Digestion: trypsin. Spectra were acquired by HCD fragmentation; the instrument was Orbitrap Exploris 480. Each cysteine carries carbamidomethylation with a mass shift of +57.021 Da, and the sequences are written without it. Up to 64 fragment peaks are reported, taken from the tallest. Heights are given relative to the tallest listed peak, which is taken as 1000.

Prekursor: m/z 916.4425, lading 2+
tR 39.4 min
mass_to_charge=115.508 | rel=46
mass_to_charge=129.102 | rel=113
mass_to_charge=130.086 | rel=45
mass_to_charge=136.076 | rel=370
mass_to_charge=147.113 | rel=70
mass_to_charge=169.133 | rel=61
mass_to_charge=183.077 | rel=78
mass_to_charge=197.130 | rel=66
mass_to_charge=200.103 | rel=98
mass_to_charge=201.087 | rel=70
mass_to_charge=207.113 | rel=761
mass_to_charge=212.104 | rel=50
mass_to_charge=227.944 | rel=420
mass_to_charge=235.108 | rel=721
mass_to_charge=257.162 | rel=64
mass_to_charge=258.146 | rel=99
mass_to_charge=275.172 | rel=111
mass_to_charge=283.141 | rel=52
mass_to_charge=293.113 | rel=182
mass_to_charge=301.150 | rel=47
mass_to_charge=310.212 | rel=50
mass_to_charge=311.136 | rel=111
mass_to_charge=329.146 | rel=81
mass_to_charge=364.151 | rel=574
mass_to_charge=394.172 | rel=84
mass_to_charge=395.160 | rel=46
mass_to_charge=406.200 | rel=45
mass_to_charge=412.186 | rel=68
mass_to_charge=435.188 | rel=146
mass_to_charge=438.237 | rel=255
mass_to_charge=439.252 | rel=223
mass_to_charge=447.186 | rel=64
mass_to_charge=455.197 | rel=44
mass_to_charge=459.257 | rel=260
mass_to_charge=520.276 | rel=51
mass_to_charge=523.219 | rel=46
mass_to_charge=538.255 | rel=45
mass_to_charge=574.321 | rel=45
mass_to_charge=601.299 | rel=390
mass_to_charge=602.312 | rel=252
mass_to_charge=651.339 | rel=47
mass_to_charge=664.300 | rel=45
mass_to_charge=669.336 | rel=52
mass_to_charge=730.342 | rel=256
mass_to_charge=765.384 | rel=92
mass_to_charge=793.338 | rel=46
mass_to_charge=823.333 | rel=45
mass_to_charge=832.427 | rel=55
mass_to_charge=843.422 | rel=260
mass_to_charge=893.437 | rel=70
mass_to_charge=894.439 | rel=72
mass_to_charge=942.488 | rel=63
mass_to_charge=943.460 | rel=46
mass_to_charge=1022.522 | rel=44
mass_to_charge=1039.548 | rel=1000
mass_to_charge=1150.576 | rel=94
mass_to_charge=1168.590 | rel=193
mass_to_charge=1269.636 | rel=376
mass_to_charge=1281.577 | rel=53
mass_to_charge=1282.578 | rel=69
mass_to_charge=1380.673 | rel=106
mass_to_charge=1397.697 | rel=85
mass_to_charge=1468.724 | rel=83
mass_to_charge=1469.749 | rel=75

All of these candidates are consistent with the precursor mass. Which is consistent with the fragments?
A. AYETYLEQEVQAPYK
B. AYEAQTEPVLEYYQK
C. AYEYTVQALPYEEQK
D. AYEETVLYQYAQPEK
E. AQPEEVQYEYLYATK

The peptide is AYEAQTEPVLEYYQK (B). Compare the matched b and y ions: 4 for A, 18 for B, 5 for C, 4 for D and 2 for E.

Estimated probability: 0.99
Identified fragments: 1039.548 = y8, 207.113 = a2, 235.108 = b2, 364.151 = b3, 601.299 = y4, 1269.636 = y10, 136.076 = immonium Y, 843.422 = y6, 730.342 = y5, 438.237 = y3, 439.252 = int. EPVL, 1168.590 = y9, 293.113 = int. YE, 435.188 = b4, 129.102 = y1-18, 311.136 = int. EAQ-18, 275.172 = y2, 1380.673 = y11-17, 258.146 = y2-17, 200.103 = int. AQ, 1150.576 = y9-18, 765.384 = int. PVLEYY, 1397.697 = y11, 1468.724 = y12, 329.146 = int. EAQ, 183.077 = int. EA-18, 147.113 = y1, 201.087 = int. EA, 197.130 = int. PV, 257.162 = y2-18, 942.488 = y7, 169.133 = int. PV-28, 283.141 = int. AQT-18, 520.276 = y8(2+), 310.212 = int. PVL, 301.150 = int. AQT, 793.338 = b7, 664.300 = b6, 130.086 = y1-17, 406.200 = int. LEY, 1022.522 = y8-17, 455.197 = int. YYQ